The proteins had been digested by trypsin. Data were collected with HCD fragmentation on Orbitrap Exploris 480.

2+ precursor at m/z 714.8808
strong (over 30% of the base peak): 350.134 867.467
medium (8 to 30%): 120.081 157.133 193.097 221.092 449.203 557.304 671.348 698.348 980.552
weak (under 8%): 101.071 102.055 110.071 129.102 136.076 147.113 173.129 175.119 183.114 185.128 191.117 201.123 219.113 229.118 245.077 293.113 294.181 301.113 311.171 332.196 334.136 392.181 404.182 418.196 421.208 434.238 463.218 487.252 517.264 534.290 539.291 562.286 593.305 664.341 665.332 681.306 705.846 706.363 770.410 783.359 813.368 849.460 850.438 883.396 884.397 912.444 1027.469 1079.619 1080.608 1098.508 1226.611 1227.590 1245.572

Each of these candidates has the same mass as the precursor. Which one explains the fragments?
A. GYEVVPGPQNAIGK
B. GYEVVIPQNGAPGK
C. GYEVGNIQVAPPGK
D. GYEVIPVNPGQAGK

It is D, GYEVIPVNPGQAGK. b and y ions matched in the spectrum: 6 for A, 7 for B, 6 for C and 12 for D.

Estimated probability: 99%
Peak assignments: immonium Q = 101.07 | immonium E = 102.06 | y1-H2O = 129.10 | immonium Y = 136.08 | y1 = 147.11 | a2 = 193.10 | internal-EV-CO = 201.12 | b2 = 221.09 | internal-EV = 229.12 | internal-YE = 293.11 | internal-PVN = 311.17 | b3 = 350.13 | internal-YEV = 392.18 | a4 = 421.21 | y9 2+ = 434.24 | b4 = 449.20 | a5 = 534.29 | y6 = 557.30 | b5 = 562.29 | internal-PVNPGQ = 593.31 | y7 = 671.35 | precursor-NH3 2+ = 706.36 | y8 = 770.41 | y9-NH3 = 850.44 | y9 = 867.47 | y10 = 980.55 | y11 = 1079.62
Another precursor seems to contribute: AIFADVDPNPNEK/2 at m/z 715.35, with b2 = 185.13 | b3 = 332.20 | y4 = 487.25 | y6 = 698.35 | y7 = 813.37 | y8 = 912.44 | y9 = 1027.47 | y10 = 1098.51 | y11 = 1245.57